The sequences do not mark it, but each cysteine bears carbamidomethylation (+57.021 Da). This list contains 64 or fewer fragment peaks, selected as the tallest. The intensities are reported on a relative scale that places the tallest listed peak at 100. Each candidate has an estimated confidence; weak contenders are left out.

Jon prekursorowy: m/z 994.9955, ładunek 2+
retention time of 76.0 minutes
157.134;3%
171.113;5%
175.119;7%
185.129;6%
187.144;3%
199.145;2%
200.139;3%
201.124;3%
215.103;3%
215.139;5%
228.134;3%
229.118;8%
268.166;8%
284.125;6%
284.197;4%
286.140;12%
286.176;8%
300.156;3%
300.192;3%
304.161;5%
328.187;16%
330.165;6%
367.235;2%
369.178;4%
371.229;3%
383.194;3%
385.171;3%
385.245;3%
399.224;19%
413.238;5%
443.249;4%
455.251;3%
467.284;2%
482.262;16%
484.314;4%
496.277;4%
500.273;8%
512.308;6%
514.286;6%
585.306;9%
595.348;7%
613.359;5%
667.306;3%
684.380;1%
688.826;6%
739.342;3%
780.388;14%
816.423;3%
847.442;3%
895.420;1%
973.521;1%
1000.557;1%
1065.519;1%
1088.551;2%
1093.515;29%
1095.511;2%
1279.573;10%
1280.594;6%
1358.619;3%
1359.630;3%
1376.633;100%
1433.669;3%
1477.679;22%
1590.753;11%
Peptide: LDVALTPGEPTDLSFEER (confidence 0.99)
PTMs: none
Formula: C87H137N21O32
Theoretical neutral mass: 1987.9739 Da
Precursor mass error: +1.3 ppm
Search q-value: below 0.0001
From protein: Water stress and hypersensitive response domain-containing protein (MXAN_1312, Q1DCQ4)
Protein positions: 107-124
Organism: Myxococcus xanthus
Neutral mass: 1987.976 Da
Stretches of unproven order: L1-D2, G8-E9, P10-T11, S14-E16
Marked peaks: 157.134 = internal AL-CO, 171.113 = internal VA, 175.119 = y1, 185.129 = internal AL, 187.144 = internal LT-CO, 201.124 = a2, 215.103 = internal DV, 215.139 = internal LT, 229.118 = b2, 268.166 = internal ALT-H2O, 284.125 = internal PGE, 284.197 = internal VAL, 286.140 = internal DVA, 286.176 = internal ALT, 300.192 = a3, 304.161 = y2, 328.187 = b3, 330.165 = internal TDL, 371.229 = a4, 385.171 = internal TPGE, 385.245 = internal VALT, 399.224 = b4, 484.314 = a5, 512.308 = b5, 595.348 = b6-H2O, 613.359 = b6, 667.306 = y5, 688.826 = y12^2, 739.342 = y13^2, 780.388 = y6, 895.420 = y7, 1093.515 = y9, 1279.573 = y11, 1358.619 = y12-H2O, 1359.630 = y12-H2O isotope, 1376.633 = y12, 1477.679 = y13, 1590.753 = y14

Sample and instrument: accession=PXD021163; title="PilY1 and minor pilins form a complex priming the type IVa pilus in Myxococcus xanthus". The origin of the sample is Myxococcus xanthus DK 1622. The proteins underwent trypsin digestion. Run on Q Exactive.